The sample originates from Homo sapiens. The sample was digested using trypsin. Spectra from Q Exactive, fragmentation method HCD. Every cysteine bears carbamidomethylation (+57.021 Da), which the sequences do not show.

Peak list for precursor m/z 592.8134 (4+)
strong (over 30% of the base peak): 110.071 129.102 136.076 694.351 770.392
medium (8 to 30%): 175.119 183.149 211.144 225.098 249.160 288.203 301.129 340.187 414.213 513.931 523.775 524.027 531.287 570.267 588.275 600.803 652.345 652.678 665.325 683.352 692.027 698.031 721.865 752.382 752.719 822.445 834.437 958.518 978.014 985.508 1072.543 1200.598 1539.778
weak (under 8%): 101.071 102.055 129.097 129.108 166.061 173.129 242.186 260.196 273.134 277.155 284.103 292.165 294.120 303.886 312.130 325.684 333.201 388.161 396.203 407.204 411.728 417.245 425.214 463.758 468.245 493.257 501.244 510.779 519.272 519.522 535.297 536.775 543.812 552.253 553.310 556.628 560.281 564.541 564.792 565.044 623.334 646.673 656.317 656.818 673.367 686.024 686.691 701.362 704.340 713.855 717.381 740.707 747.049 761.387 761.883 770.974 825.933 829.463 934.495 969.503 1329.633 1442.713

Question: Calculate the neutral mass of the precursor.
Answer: Subtract 1.00728 from the m/z and multiply the result by 4: 2367.224 Da.

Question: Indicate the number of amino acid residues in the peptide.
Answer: 19 residues in total.

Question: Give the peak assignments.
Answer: 175.119 is y1+; 288.203 is y2+; 417.245 is y3+; 531.287 is y4+; 694.351 is y5+; 822.445 is y6+; 411.728 is y6++; 985.508 is y7+; 493.257 is y7++; 1072.543 is y8+; 536.775 is y8++; 1200.598 is y9+; 600.803 is y9++; 1329.633 is y10+; 665.325 is y10++; 1442.713 is y11+; 721.865 is y11++; 1539.778 is y12+; 770.392 is y12++; 513.931 is y12+++; 834.437 is y13++; 556.628 is y13+++; 934.495 is y15++; 623.334 is y15+++; 978.014 is y16++; 652.345 is y16+++; 698.031 is y17+++; 523.775 is y17++++; 752.382 is y18+++; 564.541 is y18++++; 277.155 is b2+; 414.213 is b3+; 501.244 is b4+; 588.275 is b5+; 701.362 is b6+; 829.463 is b7+; 463.758 is b8++; 656.317 is y10-H2O++; 761.387 is y12-H2O++; 761.883 is y12-NH3++; 825.933 is y13-NH3++; 969.503 is y16-NH3++; 396.203 is b3-H2O+; 570.267 is b5-H2O+; 683.352 is b6-H2O+; 249.160 is a2+; 560.281 is a5+; 673.367 is a6+; 183.149 is PL-CO internal; 211.144 is PL internal; 225.098 is HS internal; 242.186 is IK internal; 273.134 is YH-CO internal; 292.165 is YK internal; 294.120 is HSS-H2O internal; 301.129 is YH internal; 312.130 is HSS internal; 340.187 is PLE internal; 388.161 is YHS internal; 425.214 is HSSI internal; 468.245 is PLEQ internal; 101.071 is imm. Q; 102.055 is imm. E; 110.071 is imm. H; 136.076 is imm. Y; 524.027 is y17++++ iso1; 564.792 is y18++++ iso1; 565.044 is y18++++ iso2; 652.678 is y16+++ iso1; 656.818 is y10-H2O++ iso1; 752.719 is y18+++ iso1

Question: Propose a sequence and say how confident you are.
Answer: IYHSSIKPLEQSYKYNELR
Estimated probability: 99%